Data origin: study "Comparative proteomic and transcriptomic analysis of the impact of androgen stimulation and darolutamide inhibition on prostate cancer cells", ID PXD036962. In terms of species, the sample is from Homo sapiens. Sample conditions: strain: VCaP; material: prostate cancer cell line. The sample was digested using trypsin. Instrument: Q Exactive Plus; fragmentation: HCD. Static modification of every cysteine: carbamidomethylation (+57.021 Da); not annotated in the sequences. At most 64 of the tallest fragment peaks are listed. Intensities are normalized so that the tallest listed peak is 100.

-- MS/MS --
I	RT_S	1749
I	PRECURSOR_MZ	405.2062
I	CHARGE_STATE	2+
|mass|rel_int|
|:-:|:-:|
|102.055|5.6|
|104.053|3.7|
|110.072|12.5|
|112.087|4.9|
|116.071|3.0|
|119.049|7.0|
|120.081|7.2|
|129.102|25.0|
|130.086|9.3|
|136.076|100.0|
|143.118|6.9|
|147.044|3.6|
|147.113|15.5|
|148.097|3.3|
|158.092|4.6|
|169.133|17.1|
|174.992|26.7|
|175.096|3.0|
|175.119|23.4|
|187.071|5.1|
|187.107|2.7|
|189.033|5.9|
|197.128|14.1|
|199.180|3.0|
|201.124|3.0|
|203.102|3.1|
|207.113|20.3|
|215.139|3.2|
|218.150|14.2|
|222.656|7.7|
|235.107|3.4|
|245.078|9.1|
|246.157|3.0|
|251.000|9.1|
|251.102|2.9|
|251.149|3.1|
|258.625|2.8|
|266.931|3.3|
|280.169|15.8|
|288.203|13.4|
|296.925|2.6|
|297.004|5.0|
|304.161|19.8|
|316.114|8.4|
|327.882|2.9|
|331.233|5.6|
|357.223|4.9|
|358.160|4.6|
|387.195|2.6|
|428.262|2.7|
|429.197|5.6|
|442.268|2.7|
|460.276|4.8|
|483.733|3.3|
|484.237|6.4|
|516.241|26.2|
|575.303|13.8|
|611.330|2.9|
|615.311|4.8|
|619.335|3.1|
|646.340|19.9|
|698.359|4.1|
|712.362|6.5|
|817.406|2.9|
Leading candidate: YADELAK - high
Molecular formula: C36H56N8O13; Monoisotopic mass: 808.3967 Da; Explained intensity: 44%; Cleavages seen: 6 of 6; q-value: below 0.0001; Neutral mass: 808.398 Da
Ions assigned: 102.06 imm. E, 129.10 y1-H2O, 130.09 y1-NH3, 136.08 imm. Y, 147.11 y1, 201.12 y2-NH3, 207.11 a2, 218.15 y2, 235.11 b2, 316.11 internal-ADE, 331.23 y3, 358.16 internal-DEL, 429.20 internal-ADEL, 442.27 y4-H2O, 460.28 y4, 575.30 y5, 646.34 y6